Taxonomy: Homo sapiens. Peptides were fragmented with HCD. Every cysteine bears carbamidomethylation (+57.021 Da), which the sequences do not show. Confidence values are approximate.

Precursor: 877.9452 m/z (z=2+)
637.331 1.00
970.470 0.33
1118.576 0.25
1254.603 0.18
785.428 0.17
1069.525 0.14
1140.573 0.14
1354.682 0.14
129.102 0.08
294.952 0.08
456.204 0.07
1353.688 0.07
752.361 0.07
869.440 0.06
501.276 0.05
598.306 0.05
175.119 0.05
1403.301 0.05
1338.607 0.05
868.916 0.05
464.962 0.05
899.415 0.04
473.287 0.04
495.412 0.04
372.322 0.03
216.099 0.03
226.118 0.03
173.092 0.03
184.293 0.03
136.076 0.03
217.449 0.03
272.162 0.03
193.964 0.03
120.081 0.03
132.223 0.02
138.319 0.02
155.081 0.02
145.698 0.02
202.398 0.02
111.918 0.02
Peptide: KSWVNAVAFDPYTTR
Certainty: 99%
Next best: n/a
Modified residues: none
Elemental formula: C81H119N21O23
Calculated mass: 1753.8788 Da
Share of listed intensity explained: 73%
Source protein: Dystrophia myotonica WD repeat-containing protein (DMWD, Q09019)
Protein positions: 368-382
Organism: Homo sapiens
Precursor neutral mass: 1753.876 Da
Order taken from the database: K1-W3, P11-T14
Ions assigned: 637.331 y5; 970.470 y8; 1118.576 b10; 1254.603 y11; 785.428 b7; 1069.525 y9; 1140.573 y10; 1353.688 y12; 752.361 y6; 869.440 p-17(2+); 501.276 b4; 598.306 b5-17; 175.119 y1; 899.415 y7; 473.287 a4; 136.076 immonium Y; 120.081 immonium F